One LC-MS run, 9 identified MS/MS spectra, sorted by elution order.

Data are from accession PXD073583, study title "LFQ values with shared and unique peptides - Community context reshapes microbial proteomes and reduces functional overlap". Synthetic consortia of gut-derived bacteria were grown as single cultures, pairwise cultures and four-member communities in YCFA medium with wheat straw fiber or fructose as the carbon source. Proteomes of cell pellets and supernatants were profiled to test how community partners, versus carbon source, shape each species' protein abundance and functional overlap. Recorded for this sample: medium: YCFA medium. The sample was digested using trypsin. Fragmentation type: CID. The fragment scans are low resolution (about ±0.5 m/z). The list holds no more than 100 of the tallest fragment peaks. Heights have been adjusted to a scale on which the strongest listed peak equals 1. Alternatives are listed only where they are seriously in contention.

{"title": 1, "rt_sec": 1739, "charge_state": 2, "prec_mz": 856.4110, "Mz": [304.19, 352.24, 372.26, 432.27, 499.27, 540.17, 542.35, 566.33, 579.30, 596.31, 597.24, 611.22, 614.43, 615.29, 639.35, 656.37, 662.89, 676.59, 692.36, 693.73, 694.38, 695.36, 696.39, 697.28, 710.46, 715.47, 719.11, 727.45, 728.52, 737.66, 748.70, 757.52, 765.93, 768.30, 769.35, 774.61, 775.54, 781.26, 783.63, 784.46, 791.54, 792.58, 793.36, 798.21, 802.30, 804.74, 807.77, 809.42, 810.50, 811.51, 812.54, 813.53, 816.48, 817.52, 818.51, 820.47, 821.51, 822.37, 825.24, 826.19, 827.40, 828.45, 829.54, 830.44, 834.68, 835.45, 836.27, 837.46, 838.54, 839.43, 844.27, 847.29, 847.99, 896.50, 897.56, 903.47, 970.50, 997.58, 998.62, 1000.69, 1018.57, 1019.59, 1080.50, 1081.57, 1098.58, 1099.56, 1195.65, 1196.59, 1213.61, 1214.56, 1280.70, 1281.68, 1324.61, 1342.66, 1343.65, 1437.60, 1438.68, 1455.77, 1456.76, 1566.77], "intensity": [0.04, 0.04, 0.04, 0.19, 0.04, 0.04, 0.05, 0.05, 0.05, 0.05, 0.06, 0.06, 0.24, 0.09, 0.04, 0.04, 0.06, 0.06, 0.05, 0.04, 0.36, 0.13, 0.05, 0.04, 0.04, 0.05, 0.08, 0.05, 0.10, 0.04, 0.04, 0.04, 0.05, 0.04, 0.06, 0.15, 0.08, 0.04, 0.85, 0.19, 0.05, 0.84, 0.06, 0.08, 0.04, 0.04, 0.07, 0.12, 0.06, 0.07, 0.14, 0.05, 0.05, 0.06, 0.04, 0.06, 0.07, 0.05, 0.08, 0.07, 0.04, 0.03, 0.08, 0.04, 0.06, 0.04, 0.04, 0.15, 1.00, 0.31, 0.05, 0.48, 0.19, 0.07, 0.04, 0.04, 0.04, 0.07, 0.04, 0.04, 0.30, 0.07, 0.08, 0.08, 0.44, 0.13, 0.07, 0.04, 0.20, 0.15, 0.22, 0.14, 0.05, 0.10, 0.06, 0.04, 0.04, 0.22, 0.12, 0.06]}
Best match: KQIEDTTSDFDREK (firm)
Calculated monoisotopic mass: 1710.8061 Da | Bond coverage: 10 of 13 | Protein: Chaperonin GroEL (groEL, A0A1M5YVS5) | Taxon: Butyrivibrio fibrisolvens
What each peak is: 352.24 [b3-H2O], 432.27 [y3], 596.31 [b5-H2O], 614.43 [b5], 615.29 [b5 13C], 694.38 [y5], 695.36 [y5 13C], 715.47 [b6], 728.52 [y12(2+)], 774.61 [b13-H2O(2+)], 783.63 [b13(2+) or y13-H2O(2+)], 791.54 [y6-H2O], 792.58 [y13(2+)], 809.42 [y6], 810.50 [y6 13C], 816.48 [b7], 847.29 [precursor-H2O(2+)], 896.50 [y7], 897.56 [y7 13C], 903.47 [b8], 997.58 [y8], 998.62 [y8 13C], 1018.57 [b9], 1019.59 [b9 13C], 1080.50 [y9-H2O], 1081.57 [y9-NH3], 1098.58 [y9], 1099.56 [y9 13C], 1195.65 [y10-H2O], 1213.61 [y10], 1214.56 [y10 13C], 1280.70 [b11], 1281.68 [b11 13C], 1324.61 [y11-H2O], 1342.66 [y11], 1343.65 [y11 13C], 1455.77 [y12], 1456.76 [y12 13C], 1566.77 [y13-NH3]

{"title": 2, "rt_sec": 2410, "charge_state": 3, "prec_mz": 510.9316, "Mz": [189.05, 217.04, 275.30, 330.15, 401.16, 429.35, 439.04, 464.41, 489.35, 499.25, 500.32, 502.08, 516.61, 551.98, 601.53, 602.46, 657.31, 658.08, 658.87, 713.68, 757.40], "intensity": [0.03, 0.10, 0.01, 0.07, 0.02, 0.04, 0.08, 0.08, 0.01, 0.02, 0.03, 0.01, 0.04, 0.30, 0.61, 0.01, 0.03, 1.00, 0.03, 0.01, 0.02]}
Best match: SEIVAPPNFADDKK (good)
Calculated monoisotopic mass: 1529.7726 Da | Bond coverage: 5 of 13 | Protein: SseB protein N-terminal domain-containing protein (SAMN02745229_03530, A0A1M6DHJ7) | Taxon: Butyrivibrio fibrisolvens
What each peak is: 189.05 [a2], 217.04 [b2], 275.30 [y2], 330.15 [b3], 429.35 [b4], 439.04 [y12(3+)], 500.32 [b5], 516.61 [y9(2+)], 551.98 [y10(2+)], 601.53 [y11(2+)], 658.08 [y12(2+)]

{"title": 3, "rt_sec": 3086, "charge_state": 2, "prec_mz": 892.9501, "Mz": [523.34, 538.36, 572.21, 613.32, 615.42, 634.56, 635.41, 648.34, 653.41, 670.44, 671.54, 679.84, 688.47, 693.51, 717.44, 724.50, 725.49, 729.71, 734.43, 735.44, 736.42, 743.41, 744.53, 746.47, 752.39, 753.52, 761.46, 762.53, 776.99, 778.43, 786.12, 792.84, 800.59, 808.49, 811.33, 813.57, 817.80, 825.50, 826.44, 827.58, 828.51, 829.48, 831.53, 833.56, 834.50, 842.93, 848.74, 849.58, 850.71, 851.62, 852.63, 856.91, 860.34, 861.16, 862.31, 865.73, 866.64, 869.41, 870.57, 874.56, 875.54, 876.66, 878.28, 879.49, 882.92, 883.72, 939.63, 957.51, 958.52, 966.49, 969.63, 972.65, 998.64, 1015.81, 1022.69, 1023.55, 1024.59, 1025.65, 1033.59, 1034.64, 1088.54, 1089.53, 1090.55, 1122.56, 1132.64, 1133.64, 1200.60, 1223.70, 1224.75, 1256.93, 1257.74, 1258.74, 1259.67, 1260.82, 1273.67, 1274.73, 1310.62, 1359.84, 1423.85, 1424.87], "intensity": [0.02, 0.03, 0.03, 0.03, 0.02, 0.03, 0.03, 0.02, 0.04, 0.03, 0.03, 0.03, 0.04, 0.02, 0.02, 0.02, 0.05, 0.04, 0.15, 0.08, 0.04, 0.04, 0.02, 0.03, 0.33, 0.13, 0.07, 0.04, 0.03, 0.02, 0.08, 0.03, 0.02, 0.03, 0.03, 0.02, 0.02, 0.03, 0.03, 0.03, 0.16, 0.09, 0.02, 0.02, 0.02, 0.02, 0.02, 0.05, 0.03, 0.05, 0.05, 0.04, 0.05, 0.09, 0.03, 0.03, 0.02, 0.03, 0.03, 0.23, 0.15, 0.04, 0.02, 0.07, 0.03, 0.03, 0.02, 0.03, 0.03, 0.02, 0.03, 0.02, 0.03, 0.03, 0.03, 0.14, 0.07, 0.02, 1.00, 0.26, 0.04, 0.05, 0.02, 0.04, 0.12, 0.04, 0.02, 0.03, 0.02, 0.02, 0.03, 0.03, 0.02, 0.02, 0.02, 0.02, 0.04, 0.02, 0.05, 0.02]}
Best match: TLM[Oxidation]YQVPGGM[Oxidation]LSNLTK (firm)
Calculated monoisotopic mass: 1783.8848 Da | Bond coverage: 6 of 15 | Protein: Oxaloacetate decarboxylase, alpha subunit (SAMN02745229_02299, A0A1M5ZJA4) | Taxon: Butyrivibrio fibrisolvens
What each peak is: 653.41 [b5], 724.50 [a6], 734.43 [b6-H2O], 752.39 [b6], 753.52 [b6 13C], 831.53 [b7-H2O], 879.49 [y8], 1033.59 [y10], 1034.64 [y10 13C], 1132.64 [y11], 1133.64 [y11 13C], 1223.70 [b11], 1224.75 [b11 13C], 1310.62 [b12], 1423.85 [y13], 1424.87 [y13 13C]

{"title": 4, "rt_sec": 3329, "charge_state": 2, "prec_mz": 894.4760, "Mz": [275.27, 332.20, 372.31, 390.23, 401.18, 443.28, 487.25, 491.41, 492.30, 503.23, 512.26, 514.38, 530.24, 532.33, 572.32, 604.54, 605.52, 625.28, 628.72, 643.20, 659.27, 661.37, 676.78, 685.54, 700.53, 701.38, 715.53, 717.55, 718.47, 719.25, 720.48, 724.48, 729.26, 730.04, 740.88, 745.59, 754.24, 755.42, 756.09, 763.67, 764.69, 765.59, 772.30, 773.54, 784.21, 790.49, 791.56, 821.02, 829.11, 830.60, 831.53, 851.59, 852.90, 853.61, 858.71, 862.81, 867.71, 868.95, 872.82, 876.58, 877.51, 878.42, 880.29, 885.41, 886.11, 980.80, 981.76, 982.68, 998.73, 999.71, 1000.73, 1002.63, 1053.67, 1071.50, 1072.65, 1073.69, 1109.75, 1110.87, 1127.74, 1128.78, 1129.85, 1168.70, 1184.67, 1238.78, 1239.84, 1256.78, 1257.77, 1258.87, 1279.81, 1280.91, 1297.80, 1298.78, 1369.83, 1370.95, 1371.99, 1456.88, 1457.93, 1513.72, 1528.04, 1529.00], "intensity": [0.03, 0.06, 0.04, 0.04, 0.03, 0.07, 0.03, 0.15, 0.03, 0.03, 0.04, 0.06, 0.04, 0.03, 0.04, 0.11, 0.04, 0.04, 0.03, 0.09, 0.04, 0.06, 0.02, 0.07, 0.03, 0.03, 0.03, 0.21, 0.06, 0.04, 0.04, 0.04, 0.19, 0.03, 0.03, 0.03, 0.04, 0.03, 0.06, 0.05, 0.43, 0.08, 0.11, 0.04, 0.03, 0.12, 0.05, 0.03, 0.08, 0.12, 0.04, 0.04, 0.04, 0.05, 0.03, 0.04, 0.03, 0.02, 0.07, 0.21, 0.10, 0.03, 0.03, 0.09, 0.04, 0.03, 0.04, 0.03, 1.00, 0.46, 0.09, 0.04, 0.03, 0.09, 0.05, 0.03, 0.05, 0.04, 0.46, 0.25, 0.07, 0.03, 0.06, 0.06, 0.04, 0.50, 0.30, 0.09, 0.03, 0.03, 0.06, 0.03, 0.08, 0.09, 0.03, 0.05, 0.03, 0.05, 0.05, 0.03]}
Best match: MEASLEEPAILITDKK (firm)
Calculated monoisotopic mass: 1786.9387 Da | Bond coverage: 12 of 15 | Protein: Chaperonin GroEL (groEL, A0A1M5YVS5) | Taxon: Butyrivibrio fibrisolvens
What each peak is: 275.27 [y2], 332.20 [b3], 372.31 [y3-H2O], 390.23 [y3], 401.18 [b4-H2O], 491.41 [y4], 492.30 [y4 13C], 514.38 [b5-H2O], 532.33 [b5], 604.54 [y5], 605.52 [y5 13C], 661.37 [b6], 700.53 [y6-NH3], 717.55 [y6], 718.47 [y6 13C], 729.26 [y13(2+)], 764.69 [y14(2+)], 772.30 [b7-H2O], 790.49 [b7], 791.56 [b7 13C], 830.60 [y7], 831.53 [y7 13C], 885.41 [precursor-H2O(2+)], 981.76 [y9-NH3], 982.68 [y9-NH3 13C], 998.73 [y9], 999.71 [y9 13C], 1071.50 [b10], 1072.65 [b10 13C], 1109.75 [y10-H2O], 1110.87 [y10-H2O 13C], 1127.74 [y10], 1128.78 [y10 13C], 1184.67 [b11], 1238.78 [y11-H2O], 1256.78 [y11], 1257.77 [y11 13C], 1279.81 [b12-H2O], 1280.91 [b12-H2O 13C], 1297.80 [b12], 1298.78 [b12 13C], 1369.83 [y12], 1456.88 [y13], 1457.93 [y13 13C], 1528.04 [y14], 1529.00 [y14 13C]

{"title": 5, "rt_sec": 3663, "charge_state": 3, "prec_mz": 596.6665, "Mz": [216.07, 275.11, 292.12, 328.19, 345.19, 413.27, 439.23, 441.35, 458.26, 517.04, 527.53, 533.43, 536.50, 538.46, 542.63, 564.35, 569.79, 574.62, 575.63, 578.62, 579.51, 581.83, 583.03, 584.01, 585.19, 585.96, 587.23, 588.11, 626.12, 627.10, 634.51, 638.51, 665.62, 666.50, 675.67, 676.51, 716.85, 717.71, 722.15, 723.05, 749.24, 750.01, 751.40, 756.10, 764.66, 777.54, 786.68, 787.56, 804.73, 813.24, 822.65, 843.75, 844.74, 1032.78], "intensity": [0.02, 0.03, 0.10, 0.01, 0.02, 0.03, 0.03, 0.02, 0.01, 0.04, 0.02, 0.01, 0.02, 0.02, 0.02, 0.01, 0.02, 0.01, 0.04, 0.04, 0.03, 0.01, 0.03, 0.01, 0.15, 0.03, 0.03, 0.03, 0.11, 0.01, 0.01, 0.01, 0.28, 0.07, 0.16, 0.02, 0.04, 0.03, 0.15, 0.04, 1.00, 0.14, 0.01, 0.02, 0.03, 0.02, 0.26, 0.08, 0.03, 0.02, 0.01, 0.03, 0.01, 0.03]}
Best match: YQFVAM[Oxidation]PLALHGVVVK (firm)
Calculated monoisotopic mass: 1786.9804 Da | Bond coverage: 5 of 15 | Protein: M18 family aminopeptidase (SAMN02745229_02352, A0A1M5ZKM1) | Taxon: Butyrivibrio fibrisolvens
What each peak is: 292.12 [b2], 439.23 [b3], 517.04 [y10(2+)], 626.12 [y12(2+)], 675.67 [y13(2+)], 722.15 [b13(2+)], 749.24 [y14(2+)], 1032.78 [y10]

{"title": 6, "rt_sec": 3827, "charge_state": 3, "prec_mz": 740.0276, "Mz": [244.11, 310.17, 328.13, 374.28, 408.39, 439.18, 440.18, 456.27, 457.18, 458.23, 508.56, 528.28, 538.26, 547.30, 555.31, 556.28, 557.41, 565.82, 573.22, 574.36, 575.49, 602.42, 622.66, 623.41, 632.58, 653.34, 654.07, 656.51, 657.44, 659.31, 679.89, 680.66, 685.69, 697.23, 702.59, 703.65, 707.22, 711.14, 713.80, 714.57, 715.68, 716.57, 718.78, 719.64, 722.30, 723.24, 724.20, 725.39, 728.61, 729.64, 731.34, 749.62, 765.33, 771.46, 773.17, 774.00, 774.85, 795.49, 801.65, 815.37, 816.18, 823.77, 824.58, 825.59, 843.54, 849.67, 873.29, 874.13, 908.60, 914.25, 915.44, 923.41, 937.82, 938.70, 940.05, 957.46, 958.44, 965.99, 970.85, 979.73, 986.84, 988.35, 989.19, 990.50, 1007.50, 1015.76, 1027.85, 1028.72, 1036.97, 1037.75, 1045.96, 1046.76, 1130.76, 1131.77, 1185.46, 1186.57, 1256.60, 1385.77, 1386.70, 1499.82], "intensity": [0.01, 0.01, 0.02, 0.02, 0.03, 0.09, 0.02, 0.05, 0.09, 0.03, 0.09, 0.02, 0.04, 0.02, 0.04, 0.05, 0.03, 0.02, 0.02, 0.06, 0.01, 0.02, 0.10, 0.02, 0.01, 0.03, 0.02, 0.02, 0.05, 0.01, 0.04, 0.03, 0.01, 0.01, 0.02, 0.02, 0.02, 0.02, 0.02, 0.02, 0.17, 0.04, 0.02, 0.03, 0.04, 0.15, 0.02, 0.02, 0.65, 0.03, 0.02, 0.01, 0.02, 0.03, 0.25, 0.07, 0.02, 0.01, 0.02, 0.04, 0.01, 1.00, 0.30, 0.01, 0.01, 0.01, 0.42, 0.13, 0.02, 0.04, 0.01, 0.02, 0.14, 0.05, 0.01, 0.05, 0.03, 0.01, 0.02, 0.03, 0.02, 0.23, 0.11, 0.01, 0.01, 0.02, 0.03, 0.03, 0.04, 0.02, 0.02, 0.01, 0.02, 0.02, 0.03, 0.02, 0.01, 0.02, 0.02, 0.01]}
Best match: QDTEVTDADIDAEIKAELNK (firm)
Calculated monoisotopic mass: 2217.0649 Da | Bond coverage: 11 of 19 | Protein: Trigger factor (tig, A0A1M6FL79) | Taxon: Butyrivibrio fibrisolvens
What each peak is: 328.13 [b3-NH3], 408.39 [y7(2+)], 456.27 [b4-H2O], 457.18 [b4-NH3], 458.23 [b4-NH3 13C], 508.56 [y9(2+)], 555.31 [b5-H2O], 574.36 [y5], 575.49 [y5 13C], 622.66 [y11(2+)], 679.89 [y12(2+)], 715.68 [y13(2+)], 771.46 [b7-H2O], 773.17 [y14(2+)], 815.37 [y7], 816.18 [y7 13C], 823.77 [y15(2+)], 873.29 [y16(2+)], 937.82 [y17(2+)], 957.46 [b9-H2O], 988.35 [y18(2+)], 1185.46 [b11-H2O], 1186.57 [b11-H2O 13C]

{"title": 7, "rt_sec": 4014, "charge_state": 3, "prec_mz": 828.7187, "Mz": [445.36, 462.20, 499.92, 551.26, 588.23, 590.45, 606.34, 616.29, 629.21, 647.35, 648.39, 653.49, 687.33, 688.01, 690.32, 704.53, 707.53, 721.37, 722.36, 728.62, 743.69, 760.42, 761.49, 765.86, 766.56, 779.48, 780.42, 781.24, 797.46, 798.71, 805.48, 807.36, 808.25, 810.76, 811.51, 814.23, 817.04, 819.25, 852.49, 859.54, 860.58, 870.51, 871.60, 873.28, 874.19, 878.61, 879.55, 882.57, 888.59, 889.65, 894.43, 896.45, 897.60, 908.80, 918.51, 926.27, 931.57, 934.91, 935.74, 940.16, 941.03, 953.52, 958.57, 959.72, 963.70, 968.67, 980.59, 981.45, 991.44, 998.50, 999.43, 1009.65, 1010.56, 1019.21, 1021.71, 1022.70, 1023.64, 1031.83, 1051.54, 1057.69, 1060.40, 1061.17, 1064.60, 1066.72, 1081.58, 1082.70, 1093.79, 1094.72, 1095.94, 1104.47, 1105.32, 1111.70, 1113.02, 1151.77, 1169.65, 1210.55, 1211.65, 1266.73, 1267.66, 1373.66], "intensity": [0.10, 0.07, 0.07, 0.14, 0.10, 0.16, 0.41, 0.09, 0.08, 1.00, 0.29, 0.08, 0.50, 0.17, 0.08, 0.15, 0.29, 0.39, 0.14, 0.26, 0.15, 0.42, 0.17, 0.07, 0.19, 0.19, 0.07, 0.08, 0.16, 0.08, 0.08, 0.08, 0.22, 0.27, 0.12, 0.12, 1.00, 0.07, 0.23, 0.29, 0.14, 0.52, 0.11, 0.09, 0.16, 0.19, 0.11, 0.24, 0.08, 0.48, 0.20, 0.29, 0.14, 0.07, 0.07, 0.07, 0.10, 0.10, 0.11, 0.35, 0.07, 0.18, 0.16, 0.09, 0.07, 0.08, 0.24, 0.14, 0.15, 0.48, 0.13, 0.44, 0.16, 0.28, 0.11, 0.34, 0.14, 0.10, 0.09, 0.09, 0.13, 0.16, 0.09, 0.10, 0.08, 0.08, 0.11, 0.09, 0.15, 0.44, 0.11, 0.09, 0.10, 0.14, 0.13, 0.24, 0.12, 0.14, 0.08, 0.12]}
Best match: MQYQGLTMEQYLQYTGTTAEK (firm)
Calculated monoisotopic mass: 2483.1349 Da | Bond coverage: 13 of 20 | Protein: Trigger factor (tig, A0A1M6FL79) | Taxon: Butyrivibrio fibrisolvens
What each peak is: 499.92 [y9(2+)], 551.26 [b4], 606.34 [y6], 687.33 [b11(2+)], 690.32 [y7-NH3], 707.53 [y7], 721.37 [b6], 722.36 [b6 13C], 766.56 [y13(2+)], 805.48 [b7-NH3], 852.49 [y8-H2O], 870.51 [y8], 871.60 [y8 13C], 882.57 [y15(2+)], 889.65 [b14(2+)], 940.16 [b15(2+)], 953.52 [b8], 968.67 [b16(2+)], 998.50 [y9], 999.43 [y9 13C], 1019.21 [b17(2+)], 1022.70 [y18-H2O(2+)], 1113.02 [y19(2+)], 1169.65 [b20(2+)], 1210.55 [b10], 1211.65 [b10 13C], 1373.66 [b11]

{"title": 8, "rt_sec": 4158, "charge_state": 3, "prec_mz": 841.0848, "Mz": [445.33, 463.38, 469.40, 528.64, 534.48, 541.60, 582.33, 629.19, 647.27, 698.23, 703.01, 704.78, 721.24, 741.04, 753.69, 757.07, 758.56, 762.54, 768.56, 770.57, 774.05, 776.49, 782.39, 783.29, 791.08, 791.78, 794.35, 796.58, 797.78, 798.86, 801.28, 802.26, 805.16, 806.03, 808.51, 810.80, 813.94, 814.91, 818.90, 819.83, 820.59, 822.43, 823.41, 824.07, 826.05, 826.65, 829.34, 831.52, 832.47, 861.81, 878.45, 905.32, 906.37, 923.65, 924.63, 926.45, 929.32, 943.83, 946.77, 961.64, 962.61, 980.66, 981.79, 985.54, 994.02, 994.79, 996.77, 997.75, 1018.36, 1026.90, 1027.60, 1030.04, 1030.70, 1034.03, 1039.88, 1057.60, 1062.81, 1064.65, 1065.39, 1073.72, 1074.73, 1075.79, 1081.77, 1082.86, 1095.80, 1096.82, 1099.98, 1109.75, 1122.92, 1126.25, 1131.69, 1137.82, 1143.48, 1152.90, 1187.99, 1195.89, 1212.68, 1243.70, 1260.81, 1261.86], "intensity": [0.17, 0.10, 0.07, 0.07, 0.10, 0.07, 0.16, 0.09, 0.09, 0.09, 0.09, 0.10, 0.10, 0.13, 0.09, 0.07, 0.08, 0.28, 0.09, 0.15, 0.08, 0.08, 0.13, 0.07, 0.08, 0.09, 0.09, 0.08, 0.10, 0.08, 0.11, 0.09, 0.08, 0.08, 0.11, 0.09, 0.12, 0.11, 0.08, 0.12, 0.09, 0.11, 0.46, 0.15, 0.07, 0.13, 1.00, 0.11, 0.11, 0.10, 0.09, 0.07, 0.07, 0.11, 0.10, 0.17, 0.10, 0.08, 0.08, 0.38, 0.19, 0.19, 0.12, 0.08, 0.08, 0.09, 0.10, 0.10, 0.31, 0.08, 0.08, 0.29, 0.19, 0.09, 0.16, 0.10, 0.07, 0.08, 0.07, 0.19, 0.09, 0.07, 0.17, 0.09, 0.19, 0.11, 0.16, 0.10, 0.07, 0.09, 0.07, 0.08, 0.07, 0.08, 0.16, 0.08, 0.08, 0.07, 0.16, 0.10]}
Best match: IGGQILAEDVVDETTGEM[Oxidation]LASAGTK (firm)
Calculated monoisotopic mass: 2520.2265 Da | Bond coverage: 10 of 24 | Protein: DNA-directed RNA polymerase subunit beta (rpoB, A0A1M5ZRY5) | Taxon: Butyrivibrio fibrisolvens
What each peak is: 463.38 [y5], 469.40 [b5], 534.48 [y6], 541.60 [y11(2+)], 721.24 [b14(2+)], 776.49 [y8-H2O], 791.08 [b16-H2O(2+)], 923.65 [y9], 961.64 [y19-H2O(2+)], 980.66 [y10], 981.79 [y10 13C], 994.79 [b19(2+)], 996.77 [b10], 1018.36 [y20-H2O(2+)], 1064.65 [y11-NH3 or b21-H2O(2+)], 1073.72 [b21(2+)], 1081.77 [y11], 1082.86 [y11 13C], 1095.80 [b11], 1096.82 [b11 13C], 1137.82 [b23(2+)]

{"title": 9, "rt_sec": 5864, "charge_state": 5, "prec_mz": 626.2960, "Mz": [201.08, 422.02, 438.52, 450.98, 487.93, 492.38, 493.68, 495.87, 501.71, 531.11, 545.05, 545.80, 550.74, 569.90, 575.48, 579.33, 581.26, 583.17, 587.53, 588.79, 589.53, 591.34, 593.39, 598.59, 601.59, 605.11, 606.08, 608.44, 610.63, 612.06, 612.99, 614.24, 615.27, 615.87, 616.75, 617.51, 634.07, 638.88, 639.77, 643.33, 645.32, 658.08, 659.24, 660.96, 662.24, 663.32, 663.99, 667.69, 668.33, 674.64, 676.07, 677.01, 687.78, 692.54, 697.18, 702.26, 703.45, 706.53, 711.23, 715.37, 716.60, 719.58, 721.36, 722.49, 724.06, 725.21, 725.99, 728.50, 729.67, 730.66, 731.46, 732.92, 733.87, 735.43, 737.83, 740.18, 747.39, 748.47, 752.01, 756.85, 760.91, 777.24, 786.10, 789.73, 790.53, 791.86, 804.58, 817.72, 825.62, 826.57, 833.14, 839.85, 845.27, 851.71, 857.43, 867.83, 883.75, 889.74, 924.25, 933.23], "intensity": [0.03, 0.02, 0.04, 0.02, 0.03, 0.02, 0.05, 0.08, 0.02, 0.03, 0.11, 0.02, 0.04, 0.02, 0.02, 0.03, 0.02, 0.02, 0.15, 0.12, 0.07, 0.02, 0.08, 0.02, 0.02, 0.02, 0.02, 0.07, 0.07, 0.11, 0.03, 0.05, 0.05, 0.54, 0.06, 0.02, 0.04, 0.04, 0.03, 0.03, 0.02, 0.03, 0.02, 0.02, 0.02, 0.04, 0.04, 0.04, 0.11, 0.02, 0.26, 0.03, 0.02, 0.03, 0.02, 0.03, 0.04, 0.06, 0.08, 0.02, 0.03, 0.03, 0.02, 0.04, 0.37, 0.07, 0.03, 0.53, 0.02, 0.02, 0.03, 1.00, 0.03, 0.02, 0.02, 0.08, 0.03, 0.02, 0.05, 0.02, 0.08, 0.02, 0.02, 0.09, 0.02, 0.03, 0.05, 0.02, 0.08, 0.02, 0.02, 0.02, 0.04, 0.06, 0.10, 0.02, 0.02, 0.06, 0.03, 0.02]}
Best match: AESGDVPVYHHTGAVEQSSSVDGDETLGRK (firm)
Calculated monoisotopic mass: 3126.4490 Da | Bond coverage: 5 of 29 | Protein: PTS system, fructose-specific IIC component (SAMN02745229_00588, A0A1M5TQ28) | Taxon: Butyrivibrio fibrisolvens
What each peak is: 201.08 [b2], 588.79 [y11(2+)], 676.07 [b13(2+) or y13(2+)], 703.45 [y6], 740.18 [y14(2+)], 760.91 [b15(2+)], 825.62 [b16(2+)], 857.43 [y8-H2O or y24(3+)]